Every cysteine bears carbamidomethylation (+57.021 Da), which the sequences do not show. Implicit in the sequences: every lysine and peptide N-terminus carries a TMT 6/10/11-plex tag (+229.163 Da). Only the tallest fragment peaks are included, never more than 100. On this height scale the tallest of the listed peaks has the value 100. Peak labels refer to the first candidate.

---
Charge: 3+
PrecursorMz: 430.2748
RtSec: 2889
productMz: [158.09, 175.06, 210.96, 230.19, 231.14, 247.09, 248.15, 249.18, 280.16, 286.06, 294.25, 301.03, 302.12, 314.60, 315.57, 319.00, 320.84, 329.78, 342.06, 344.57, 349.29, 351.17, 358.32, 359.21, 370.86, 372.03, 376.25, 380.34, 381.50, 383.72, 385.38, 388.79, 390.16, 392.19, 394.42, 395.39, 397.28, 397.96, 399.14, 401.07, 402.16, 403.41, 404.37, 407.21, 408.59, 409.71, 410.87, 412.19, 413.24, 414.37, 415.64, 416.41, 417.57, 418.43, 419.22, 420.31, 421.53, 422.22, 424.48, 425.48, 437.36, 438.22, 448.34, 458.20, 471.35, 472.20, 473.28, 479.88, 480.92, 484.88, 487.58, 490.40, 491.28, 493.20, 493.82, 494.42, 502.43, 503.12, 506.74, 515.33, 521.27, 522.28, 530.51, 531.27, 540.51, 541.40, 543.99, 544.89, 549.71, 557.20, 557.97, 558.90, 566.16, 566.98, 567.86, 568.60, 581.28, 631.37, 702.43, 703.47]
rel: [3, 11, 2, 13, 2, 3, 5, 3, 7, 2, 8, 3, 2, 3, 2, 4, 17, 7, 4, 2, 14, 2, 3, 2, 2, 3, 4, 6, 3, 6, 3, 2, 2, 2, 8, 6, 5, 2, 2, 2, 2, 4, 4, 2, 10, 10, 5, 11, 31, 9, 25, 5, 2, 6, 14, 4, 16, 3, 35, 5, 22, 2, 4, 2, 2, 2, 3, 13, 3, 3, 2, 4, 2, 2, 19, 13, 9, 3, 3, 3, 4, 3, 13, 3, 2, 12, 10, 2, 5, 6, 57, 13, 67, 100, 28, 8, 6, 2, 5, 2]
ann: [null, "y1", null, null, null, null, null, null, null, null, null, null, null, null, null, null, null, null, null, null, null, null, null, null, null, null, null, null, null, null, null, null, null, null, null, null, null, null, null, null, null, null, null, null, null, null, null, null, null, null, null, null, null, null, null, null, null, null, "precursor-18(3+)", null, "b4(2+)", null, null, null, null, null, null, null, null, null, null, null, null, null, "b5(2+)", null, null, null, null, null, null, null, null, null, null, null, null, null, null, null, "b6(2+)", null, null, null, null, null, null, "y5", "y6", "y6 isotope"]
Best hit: KATNLQR (near certain, 99%)
Molecular formula: C50[13C]8H103N15[15N]2O15
Intensity explained: 18%
Backbone bonds with an ion: 5 of 6
Source protein: ATP-dependent RNA helicase DDX42 (DDX42, Q86XP3)
Precursor neutral mass: 1287.803 Da

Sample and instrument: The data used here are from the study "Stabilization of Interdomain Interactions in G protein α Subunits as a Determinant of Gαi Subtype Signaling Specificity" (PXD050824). Sample: Homo sapiens. Enzyme: trypsin. Data were collected with CID fragmentation on Orbitrap Fusion. Low-resolution MS/MS; allow 0.5 m/z on fragment masses.